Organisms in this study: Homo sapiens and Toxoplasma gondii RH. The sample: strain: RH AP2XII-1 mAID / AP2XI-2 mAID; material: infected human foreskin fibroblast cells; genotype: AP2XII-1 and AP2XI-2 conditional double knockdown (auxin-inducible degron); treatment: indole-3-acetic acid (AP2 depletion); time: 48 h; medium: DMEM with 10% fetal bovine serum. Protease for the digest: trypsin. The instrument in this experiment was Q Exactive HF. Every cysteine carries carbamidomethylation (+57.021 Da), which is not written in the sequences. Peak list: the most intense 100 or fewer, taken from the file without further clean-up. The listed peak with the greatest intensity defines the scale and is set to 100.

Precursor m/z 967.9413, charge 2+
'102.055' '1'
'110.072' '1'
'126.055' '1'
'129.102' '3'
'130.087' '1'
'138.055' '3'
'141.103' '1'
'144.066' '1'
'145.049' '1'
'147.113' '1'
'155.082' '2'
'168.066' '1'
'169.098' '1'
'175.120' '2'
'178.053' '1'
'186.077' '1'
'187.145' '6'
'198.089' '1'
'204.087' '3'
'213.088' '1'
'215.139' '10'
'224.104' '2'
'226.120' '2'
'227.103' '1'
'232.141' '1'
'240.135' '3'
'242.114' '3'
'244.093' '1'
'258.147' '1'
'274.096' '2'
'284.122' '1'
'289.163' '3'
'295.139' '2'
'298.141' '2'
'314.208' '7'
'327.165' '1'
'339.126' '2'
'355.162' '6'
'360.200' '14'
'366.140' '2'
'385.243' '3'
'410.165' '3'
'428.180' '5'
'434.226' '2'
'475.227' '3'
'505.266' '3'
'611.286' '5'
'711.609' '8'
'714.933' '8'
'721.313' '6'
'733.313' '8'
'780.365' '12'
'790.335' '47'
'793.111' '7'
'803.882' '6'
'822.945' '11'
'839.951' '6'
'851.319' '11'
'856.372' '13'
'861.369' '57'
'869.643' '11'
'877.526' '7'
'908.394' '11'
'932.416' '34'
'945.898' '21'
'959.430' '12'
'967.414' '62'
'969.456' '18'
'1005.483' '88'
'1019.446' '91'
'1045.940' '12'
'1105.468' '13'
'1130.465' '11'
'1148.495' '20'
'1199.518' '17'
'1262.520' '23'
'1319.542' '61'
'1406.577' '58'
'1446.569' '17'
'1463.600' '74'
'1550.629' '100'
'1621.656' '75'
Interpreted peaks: y1 at 175.120, y2 at 232.141, y3 at 289.163, y4 at 360.200, y5 at 475.227, y7 at 733.313, y8 at 790.335, y9 at 861.369, y10 at 932.416, y11 at 1019.446, y12 at 1148.495, y13 at 1262.520, y14 at 1319.542, y15 at 1406.577, y16 at 1463.600, y17 at 1550.629, y18 at 1621.656, b2 at 215.139, b3 at 314.208, b4 at 385.243, y12-H2O at 1130.465, y16-NH3 at 1446.569, y20-H2O++ at 908.394, a2 at 187.145, precursor-NH3++ at 959.430, int(VAS-H2O) at 240.135, int(NE) at 244.093, int(VAS) at 258.147, imm E at 102.055
Call: TLVASGSGNESAAGEEDAGGR
Conf.: 99%
Other candidates: none
Modified residues: none
Chemical formula: C75H123N25O35
Theoretical neutral mass: 1933.8613 Da
Precursor error: +3.5 ppm
Explained intensity: 65%
Backbone bonds with an ion: 18 of 20
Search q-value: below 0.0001
Protein: Uncharacterized protein (BN1205_022840, B9Q4L7)
Position in protein: 1023-1043
Protein's organism: Toxoplasma gondii
Residues whose order the peaks leave open: T1-L2
Probably co-isolated: GPSADPAADAGQPEAKEDADPQSTSATGEK (3+), giving y1 at 147.113, b2 at 155.082, b3 at 242.114, b5 at 428.180, y4 at 434.226, y5 at 505.266, y10 at 1005.483